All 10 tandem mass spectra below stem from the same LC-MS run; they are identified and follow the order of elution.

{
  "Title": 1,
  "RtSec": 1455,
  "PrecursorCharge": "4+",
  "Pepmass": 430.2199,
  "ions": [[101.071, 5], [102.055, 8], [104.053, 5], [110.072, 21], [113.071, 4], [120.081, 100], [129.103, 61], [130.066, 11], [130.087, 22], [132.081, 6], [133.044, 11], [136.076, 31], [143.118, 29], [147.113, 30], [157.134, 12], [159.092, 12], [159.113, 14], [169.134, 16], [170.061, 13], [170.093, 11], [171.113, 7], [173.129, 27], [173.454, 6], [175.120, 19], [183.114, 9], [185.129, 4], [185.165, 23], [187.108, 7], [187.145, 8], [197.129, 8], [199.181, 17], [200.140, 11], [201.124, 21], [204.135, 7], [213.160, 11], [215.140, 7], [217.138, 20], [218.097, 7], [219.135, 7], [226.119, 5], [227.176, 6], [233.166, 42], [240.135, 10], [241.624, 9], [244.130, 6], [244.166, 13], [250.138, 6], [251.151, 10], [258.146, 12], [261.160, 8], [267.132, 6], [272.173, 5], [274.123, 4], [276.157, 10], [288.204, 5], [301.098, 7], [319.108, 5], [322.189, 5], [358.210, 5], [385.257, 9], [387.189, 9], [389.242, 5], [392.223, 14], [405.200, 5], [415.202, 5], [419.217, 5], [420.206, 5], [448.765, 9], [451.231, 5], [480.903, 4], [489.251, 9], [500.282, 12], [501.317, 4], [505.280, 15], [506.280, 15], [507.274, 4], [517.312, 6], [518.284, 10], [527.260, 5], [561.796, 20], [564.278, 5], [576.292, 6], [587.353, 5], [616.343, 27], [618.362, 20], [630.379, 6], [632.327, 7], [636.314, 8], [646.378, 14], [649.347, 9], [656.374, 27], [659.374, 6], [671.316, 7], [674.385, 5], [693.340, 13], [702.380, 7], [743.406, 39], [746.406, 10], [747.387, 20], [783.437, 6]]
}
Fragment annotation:
147.113 y1
276.157 y2
389.242 y3
518.284 y4
646.378 y5
783.437 y6
392.223 y6^2+
448.765 y7^2+
506.280 y8^2+
649.347 y11^2+
261.160 b2
129.103 y1-H2O
130.087 y1-NH3
258.146 y2-H2O
561.796 y9-NH3^2+
233.166 a2
301.098 internal C[Carbamidomethyl]GT-H2O
319.108 internal C[Carbamidomethyl]GT
101.071 imm. Q
102.055 imm. E
110.072 imm. H
120.081 imm. F
133.044 imm. C(cam)
Proposed peptides:
1. FIC[Carbamidomethyl]GTQDLHKELEK - high
Calculated monoisotopic mass: 1716.8505 Da | Error: -0.0 ppm
Further peaks fit a co-eluting peptide: ISGVDLPR, charge 2, m/z 428.75; its peaks: y1 175.120, b2 201.124, y2 272.173, y3 385.257, y4 500.282, y6 656.374, y7 743.406

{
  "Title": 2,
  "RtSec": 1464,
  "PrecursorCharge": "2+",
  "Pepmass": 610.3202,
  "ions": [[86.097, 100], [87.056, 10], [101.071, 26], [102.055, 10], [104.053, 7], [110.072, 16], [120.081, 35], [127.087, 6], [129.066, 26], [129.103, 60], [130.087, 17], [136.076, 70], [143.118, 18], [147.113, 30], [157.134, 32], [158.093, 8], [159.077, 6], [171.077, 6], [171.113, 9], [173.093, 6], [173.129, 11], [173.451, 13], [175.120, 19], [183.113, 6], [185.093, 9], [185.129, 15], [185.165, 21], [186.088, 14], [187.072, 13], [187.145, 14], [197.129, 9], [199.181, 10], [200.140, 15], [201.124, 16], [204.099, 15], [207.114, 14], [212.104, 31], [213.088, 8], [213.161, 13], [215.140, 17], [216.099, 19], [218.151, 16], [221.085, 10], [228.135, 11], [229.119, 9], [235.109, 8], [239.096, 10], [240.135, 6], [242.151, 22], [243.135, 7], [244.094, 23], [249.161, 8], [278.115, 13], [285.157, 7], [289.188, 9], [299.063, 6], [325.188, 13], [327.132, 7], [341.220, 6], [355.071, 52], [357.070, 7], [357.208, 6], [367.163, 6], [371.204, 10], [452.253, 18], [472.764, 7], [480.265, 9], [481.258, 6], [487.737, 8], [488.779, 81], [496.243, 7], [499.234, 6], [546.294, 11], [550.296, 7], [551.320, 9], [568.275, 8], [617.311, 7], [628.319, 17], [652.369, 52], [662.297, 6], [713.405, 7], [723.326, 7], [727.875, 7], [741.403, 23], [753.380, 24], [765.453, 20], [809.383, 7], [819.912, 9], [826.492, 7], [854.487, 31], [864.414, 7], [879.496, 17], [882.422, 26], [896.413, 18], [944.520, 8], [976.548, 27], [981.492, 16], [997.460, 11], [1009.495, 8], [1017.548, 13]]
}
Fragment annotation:
147.113 y1
218.151 y2
289.188 y3
452.253 y4
551.320 y5
652.369 y6
765.453 y7
879.496 y8
976.548 y9
488.779 y9^2+
546.294 y10^2+
129.066 b2
244.094 b3
568.275 b6
129.103 y1-H2O
130.087 y1-NH3
200.140 y2-H2O
201.124 y2-NH3
480.265 y9-NH3^2+
101.071 a2
216.099 a3
325.188 internal PNI
327.132 internal DPN
86.097 imm. L/I
87.056 imm. N
136.076 imm. Y
Proposed peptides:
1. GADPNITVYAAK - high
Calculated monoisotopic mass: 1218.6245 Da | Error: +1.1 ppm

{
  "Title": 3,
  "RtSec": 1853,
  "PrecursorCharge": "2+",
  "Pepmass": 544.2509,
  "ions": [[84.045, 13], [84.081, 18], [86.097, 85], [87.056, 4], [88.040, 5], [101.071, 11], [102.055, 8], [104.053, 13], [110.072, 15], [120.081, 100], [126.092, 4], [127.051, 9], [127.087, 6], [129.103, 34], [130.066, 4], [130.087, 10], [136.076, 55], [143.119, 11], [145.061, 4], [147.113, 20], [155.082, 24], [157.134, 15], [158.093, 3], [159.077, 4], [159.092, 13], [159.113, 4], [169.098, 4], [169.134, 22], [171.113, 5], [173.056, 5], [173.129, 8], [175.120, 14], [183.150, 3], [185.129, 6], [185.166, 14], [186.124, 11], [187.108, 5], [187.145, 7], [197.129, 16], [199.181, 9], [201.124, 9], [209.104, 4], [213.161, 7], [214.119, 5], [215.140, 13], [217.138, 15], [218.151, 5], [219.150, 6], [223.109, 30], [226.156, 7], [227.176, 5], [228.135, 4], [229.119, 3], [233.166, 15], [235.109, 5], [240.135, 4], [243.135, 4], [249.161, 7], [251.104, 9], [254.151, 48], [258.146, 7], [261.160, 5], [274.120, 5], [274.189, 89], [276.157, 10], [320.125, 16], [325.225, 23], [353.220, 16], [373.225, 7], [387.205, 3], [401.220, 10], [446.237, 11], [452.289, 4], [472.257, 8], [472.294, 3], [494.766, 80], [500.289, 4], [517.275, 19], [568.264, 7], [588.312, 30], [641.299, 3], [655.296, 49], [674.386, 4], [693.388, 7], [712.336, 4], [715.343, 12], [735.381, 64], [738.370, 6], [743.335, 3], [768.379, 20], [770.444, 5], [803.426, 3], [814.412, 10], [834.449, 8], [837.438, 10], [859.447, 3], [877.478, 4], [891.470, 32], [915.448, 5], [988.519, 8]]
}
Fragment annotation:
147.113 y1
276.157 y2
568.264 y4
655.296 y5
768.379 y6
915.448 y7
173.056 b2
320.125 b3
129.103 y1-H2O
130.087 y1-NH3
258.146 y2-H2O
145.061 a2
84.045 imm. E-H2O
84.081 imm. K-NH3
86.097 imm. L/I
88.040 imm. D
102.055 imm. E
120.081 imm. F
136.076 imm. Y
Proposed peptides:
1. GDFLSYEEK - high
Calculated monoisotopic mass: 1086.4870 Da | Error: +0.3 ppm
Further peaks fit a co-eluting peptide: VPGVFAAGDVR, charge 2, m/z 544.30; its peaks: y1 175.120, b2 197.129, b3 254.151, y2 274.189, b4 353.220, y4 446.237, b5 500.289, y5 517.275, y6 588.312, y7 735.381, b9 814.412, y8 834.449, y9 891.470, y10 988.519

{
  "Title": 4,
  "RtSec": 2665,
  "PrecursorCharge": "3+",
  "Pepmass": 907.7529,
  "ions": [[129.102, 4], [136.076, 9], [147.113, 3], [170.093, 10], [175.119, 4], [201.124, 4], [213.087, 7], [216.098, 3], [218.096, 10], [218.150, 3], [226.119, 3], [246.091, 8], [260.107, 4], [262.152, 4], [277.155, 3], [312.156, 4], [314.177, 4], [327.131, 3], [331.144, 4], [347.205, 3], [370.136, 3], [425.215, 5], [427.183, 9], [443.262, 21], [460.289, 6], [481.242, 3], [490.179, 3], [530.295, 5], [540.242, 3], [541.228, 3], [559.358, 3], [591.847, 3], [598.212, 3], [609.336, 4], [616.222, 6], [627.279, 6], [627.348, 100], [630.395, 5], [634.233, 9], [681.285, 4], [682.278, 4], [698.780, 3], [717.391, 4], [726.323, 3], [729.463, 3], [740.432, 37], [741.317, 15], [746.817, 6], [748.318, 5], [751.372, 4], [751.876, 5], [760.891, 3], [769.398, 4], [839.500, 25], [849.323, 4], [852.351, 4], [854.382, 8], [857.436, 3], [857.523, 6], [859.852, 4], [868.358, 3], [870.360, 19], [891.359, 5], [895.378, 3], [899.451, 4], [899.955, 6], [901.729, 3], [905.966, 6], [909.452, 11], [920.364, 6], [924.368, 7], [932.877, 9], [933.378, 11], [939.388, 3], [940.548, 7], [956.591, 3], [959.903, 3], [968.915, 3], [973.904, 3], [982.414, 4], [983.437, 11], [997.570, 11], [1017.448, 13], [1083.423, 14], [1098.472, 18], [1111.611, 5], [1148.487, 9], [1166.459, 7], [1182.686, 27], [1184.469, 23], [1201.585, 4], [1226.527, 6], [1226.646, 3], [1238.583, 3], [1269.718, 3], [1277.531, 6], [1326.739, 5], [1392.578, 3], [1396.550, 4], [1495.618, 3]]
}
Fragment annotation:
147.113 y1
218.150 y2
443.262 y4
530.295 y5
627.348 y6
314.177 y6^2+
740.432 y7
839.500 y8
940.548 y9
997.570 y10
1111.611 y11
1226.646 y12
769.398 y15^2+
1238.583 y23^2+
246.091 b2
849.323 b7
920.364 b8
1083.423 b9
1184.469 b10
1396.550 b12
698.780 b12^2+
1495.618 b13
748.318 b13^2+
891.359 b16^2+
129.102 y1-H2O
201.124 y2-NH3
609.336 y6-H2O
760.891 y15-NH3^2+
1166.459 b10-H2O
932.877 b17-H2O^2+
933.378 b17-NH3^2+
982.414 b18-H2O^2+
218.096 a2
213.087 internal PD
226.119 internal PQ
312.156 internal PDV
427.183 internal PDVD
481.242 internal PSPQA
541.228 internal PDVDN
136.076 imm. Y
Proposed peptides:
1. NMSSEYHAYTPDVDNGTVIPSPQAK - high
Calculated monoisotopic mass: 2720.2388 Da | Error: -0.7 ppm

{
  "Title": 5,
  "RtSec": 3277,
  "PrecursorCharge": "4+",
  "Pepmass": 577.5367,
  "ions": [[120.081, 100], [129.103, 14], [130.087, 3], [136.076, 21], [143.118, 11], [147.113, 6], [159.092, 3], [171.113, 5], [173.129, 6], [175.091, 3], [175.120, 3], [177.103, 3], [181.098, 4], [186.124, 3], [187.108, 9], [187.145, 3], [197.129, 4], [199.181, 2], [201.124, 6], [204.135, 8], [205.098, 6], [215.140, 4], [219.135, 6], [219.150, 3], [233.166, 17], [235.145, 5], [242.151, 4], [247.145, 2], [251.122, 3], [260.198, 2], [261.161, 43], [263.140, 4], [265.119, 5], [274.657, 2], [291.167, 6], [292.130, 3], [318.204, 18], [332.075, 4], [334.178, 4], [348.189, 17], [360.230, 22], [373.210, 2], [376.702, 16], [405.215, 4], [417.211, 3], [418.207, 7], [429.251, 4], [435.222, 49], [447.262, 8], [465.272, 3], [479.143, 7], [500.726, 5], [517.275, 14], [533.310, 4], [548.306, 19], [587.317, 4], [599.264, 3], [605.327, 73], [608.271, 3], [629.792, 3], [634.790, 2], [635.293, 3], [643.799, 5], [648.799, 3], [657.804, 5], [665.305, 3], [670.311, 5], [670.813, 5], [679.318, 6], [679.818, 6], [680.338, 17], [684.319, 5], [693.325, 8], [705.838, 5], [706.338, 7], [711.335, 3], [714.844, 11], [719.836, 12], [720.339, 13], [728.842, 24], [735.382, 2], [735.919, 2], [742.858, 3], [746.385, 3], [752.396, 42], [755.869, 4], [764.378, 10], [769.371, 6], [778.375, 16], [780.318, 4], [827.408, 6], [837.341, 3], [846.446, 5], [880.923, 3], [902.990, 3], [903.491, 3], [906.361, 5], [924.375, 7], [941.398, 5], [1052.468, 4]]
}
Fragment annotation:
147.113 y1
204.135 y2
291.167 y3
348.189 y4
435.222 y5
548.306 y6
274.657 y6^2+
605.327 y7
752.396 y8
376.702 y8^2+
780.318 b6
837.341 b7
924.375 b8
1052.468 b9
608.271 b10^2+
657.804 b11^2+
693.325 b12^2+
728.842 b13^2+
778.375 b14^2+
129.103 y1-H2O
130.087 y1-NH3
186.124 y2-H2O
187.108 y2-NH3
417.211 y5-H2O
587.317 y7-H2O
906.361 b8-H2O
599.264 b10-H2O^2+
648.799 b11-H2O^2+
684.319 b12-H2O^2+
719.836 b13-H2O^2+
769.371 b14-H2O^2+
265.119 a2
143.118 internal VA-CO
171.113 internal VA
173.129 internal LS-CO
177.103 internal FG-CO
201.124 internal LS
205.098 internal FG
219.150 internal VF-CO
235.145 internal YV-CO
242.151 internal VAA
247.145 internal VF
263.140 internal YV
334.178 internal YVA
405.215 internal YVAA
120.081 imm. F
136.076 imm. Y
720.339 b13-H2O^2+ iso1
Proposed peptides:
1. EYTRDDGSKYVAAVFGLSGSGK - high
Calculated monoisotopic mass: 2306.1179 Da | Error: -0.1 ppm

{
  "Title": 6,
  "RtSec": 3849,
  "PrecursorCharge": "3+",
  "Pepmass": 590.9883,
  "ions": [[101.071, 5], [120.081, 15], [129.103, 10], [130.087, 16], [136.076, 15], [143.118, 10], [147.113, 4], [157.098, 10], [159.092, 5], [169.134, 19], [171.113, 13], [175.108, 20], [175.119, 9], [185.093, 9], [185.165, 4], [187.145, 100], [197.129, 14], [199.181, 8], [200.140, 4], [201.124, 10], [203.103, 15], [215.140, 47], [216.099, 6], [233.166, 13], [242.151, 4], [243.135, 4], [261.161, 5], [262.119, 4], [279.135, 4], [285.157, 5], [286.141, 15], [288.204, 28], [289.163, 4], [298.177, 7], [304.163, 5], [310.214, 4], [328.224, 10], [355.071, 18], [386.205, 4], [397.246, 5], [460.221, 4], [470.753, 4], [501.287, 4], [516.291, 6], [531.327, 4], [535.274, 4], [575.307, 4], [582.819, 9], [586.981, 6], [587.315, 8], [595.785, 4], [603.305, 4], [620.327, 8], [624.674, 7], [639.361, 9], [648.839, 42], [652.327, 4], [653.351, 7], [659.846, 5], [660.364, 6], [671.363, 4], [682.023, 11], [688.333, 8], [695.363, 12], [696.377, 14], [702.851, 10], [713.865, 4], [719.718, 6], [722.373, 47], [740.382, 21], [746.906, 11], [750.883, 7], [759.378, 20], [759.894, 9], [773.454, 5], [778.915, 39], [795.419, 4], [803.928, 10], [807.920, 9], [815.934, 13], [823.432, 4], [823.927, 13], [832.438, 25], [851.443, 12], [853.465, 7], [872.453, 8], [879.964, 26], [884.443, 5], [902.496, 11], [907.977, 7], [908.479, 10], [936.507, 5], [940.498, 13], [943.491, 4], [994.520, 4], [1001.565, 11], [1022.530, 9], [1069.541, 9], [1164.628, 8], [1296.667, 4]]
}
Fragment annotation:
175.119 y1
289.163 y2
516.291 y4
653.351 y5
740.382 y6
853.465 y7
940.498 y8
470.753 y8^2+
1069.541 y9
535.274 y9^2+
620.327 y11^2+
1296.667 y12
648.839 y12^2+
722.373 y13^2+
778.915 y14^2+
215.140 b2
328.224 b3
713.865 y13-NH3^2+
197.129 b2-H2O
310.214 b3-H2O
187.145 a2
262.119 internal FGG
120.081 imm. F
Proposed peptides:
1. TLLFGGLESISHNINR - high
Calculated monoisotopic mass: 1769.9424 Da | Error: +0.4 ppm

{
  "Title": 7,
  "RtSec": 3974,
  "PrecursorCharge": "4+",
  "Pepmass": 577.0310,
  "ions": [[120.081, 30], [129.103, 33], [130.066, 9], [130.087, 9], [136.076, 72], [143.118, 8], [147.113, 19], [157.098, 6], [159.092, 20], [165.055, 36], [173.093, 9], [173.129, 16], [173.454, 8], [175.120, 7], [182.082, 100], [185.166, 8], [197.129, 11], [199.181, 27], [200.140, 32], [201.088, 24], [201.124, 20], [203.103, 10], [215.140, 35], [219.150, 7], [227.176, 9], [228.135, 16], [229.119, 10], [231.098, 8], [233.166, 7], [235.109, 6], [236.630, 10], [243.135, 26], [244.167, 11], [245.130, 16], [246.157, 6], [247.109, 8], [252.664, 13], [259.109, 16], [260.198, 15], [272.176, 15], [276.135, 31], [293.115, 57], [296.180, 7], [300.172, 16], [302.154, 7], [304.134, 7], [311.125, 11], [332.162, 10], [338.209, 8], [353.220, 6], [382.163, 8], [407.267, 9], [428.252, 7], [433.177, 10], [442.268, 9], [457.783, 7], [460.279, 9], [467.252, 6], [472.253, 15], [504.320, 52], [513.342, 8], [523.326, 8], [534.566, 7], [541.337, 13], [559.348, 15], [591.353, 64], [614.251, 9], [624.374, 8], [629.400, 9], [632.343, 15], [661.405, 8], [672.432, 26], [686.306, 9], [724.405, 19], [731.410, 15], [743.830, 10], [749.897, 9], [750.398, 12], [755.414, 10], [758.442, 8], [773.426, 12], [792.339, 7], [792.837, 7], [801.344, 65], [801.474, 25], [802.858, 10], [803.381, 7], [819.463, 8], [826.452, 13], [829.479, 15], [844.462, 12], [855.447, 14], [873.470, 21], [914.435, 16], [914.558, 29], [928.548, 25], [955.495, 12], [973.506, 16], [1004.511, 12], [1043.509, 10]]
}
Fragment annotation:
147.113 y1
260.198 y2
407.267 y3
504.320 y4
252.664 y4^2+
591.353 y5
296.180 y5^2+
819.463 y7
231.098 b2
743.830 b11^2+
801.344 b12^2+
534.566 b12^3+
129.103 y1-H2O
130.087 y1-NH3
792.339 b12-H2O^2+
792.837 b12-NH3^2+
203.103 a2
332.162 internal SPF
120.081 imm. F
136.076 imm. Y
159.092 imm. W
Proposed peptides:
1. TEKENYEKYWDDISPFIK - high
Calculated monoisotopic mass: 2304.0950 Da | Error: -0.1 ppm

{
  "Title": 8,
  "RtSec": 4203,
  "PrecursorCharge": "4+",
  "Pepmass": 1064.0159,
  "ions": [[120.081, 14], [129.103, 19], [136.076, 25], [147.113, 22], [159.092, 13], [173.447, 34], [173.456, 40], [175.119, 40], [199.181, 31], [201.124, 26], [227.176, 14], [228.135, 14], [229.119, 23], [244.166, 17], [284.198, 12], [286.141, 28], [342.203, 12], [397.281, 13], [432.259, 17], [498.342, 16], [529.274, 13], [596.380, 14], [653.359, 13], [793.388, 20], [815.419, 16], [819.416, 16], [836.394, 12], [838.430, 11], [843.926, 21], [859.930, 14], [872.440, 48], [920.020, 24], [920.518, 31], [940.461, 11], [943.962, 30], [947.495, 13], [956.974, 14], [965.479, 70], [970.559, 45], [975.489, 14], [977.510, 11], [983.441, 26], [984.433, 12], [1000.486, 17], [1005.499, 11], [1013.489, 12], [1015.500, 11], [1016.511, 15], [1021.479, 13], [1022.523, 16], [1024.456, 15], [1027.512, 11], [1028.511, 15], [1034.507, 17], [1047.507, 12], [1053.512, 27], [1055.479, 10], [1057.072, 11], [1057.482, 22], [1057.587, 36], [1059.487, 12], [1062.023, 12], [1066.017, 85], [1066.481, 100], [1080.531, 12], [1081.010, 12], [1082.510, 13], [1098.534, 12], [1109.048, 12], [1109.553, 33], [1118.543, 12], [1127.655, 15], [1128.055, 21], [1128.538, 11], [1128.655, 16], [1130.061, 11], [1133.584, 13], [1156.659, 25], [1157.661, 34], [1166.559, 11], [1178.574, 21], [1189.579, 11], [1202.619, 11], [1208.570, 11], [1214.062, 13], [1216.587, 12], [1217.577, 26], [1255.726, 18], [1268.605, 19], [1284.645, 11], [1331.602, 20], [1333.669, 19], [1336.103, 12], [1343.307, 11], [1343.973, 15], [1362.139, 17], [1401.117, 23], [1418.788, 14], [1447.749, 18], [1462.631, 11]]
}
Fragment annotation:
147.113 y1
1202.619 y10
815.419 y15^2+
843.926 y16^2+
872.440 y17^2+
965.479 y18^2+
1109.048 y21^2+
1217.577 y23^2+
227.176 b2
1333.669 b11
859.930 b15^2+
129.103 y1-H2O
956.974 y18-NH3^2+
1208.570 y23-H2O^2+
1022.523 b9-NH3
199.181 a2
286.141 internal TSP
120.081 imm. F
136.076 imm. Y
159.092 imm. W
Proposed peptides:
1. LITQLFGEHMYISNATGC[Carbamidomethyl]SSIWGGPAATSPYTVHKDSQK - fairly high
Calculated monoisotopic mass: 4252.0358 Da | Error: -0.3 ppm

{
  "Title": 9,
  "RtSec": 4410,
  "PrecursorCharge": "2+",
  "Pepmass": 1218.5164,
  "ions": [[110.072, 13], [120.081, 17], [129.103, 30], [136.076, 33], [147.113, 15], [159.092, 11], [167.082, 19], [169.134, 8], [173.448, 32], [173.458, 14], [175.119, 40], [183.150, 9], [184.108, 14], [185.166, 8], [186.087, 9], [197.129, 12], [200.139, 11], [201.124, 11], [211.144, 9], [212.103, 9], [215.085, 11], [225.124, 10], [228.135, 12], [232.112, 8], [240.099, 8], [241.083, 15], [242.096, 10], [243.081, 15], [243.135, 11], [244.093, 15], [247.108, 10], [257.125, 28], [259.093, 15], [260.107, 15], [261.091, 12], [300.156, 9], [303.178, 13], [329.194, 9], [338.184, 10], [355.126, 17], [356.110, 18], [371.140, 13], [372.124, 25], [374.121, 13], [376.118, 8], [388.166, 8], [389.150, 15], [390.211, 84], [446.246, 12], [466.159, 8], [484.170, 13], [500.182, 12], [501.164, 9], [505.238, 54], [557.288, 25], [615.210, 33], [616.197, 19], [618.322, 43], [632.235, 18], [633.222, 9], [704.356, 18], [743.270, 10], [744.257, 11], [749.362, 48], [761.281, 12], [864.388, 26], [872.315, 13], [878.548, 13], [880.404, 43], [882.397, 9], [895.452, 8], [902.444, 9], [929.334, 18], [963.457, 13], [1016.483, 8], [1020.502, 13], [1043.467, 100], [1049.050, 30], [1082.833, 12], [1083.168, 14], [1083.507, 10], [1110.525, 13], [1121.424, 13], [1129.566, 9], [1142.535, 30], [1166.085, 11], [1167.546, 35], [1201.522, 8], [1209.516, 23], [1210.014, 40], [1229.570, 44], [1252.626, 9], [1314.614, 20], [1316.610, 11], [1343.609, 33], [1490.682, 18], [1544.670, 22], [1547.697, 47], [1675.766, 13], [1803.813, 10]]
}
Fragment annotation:
175.119 y1
303.178 y3
390.211 y4
505.238 y5
618.322 y6
749.362 y7
880.404 y8
1043.467 y9
1142.535 y10
1229.570 y11
1343.609 y12
1490.682 y13
1547.697 y14
1675.766 y15
1803.813 y16
260.107 b2
389.150 b3
633.222 b5
761.281 b6
242.096 b2-H2O
243.081 b2-NH3
371.140 b3-H2O
372.124 b3-NH3
500.182 b4-H2O
501.164 b4-NH3
615.210 b5-H2O
616.197 b5-NH3
743.270 b6-H2O
744.257 b6-NH3
872.315 b7-NH3
929.334 b8-NH3
232.112 a2
1209.516 parent-H2O^2+
1210.014 parent-NH3^2+
186.087 internal QG
241.083 internal EE-H2O
244.093 internal DQ
257.125 internal QQ
259.093 internal EE
261.091 internal ME
356.110 internal EED-H2O
374.121 internal EED
120.081 imm. F
136.076 imm. Y
Proposed peptides:
1. QMEEDQQGFNSVYMMLDSGAR - high
Calculated monoisotopic mass: 2435.0192 Da | Error: -0.4 ppm

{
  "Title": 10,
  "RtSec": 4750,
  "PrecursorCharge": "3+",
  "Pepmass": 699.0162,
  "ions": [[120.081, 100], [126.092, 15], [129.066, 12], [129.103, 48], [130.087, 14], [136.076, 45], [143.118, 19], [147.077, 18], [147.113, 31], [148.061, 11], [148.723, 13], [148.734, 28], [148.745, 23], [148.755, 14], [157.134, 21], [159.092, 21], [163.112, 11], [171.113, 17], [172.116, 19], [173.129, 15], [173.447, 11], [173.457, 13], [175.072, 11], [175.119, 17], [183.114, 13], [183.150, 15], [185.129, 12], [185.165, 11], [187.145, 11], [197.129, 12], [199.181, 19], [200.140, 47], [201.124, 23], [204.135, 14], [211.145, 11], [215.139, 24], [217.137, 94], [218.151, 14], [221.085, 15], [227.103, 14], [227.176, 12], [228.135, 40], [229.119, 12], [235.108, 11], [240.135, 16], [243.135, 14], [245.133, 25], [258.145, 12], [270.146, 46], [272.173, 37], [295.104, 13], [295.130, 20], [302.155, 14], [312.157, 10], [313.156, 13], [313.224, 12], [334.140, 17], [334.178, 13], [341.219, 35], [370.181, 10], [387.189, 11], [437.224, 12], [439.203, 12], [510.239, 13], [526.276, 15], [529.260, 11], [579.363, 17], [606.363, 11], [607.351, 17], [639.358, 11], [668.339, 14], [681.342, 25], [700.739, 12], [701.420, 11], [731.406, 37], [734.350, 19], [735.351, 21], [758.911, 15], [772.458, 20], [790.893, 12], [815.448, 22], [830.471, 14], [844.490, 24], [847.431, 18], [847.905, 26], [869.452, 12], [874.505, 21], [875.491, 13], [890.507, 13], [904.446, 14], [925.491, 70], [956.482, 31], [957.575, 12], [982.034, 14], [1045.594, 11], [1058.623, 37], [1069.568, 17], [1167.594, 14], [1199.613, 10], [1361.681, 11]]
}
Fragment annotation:
147.113 y1
218.151 y2
526.276 y5
639.358 y6
869.452 y8
956.482 y9
1069.568 y10
1361.681 y12
681.342 y12^2+
847.905 y15^2+
904.446 y16^2+
175.072 b2
129.103 y1-H2O
130.087 y1-NH3
200.140 y2-H2O
201.124 y2-NH3
270.146 b3-H2O
147.077 a2
334.140 internal DFA
120.081 imm. F
136.076 imm. Y
Proposed peptides:
1. SSLLDFAYEISTELGNHAK - high
Calculated monoisotopic mass: 2094.0269 Da | Error: -0.1 ppm

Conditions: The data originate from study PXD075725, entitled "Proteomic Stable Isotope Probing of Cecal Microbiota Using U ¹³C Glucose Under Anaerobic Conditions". Recorded for this sample: organism: mouse cecal microbiota; treatment: 100% U-13C glucose labelling; medium: deoxygenated M9 medium with 0.3 g/L sodium thioglycolate; setting: anaerobic incubation. Digestion was done with trypsin. MS instrument: Orbitrap Fusion Lumos | fragmentation: HCD.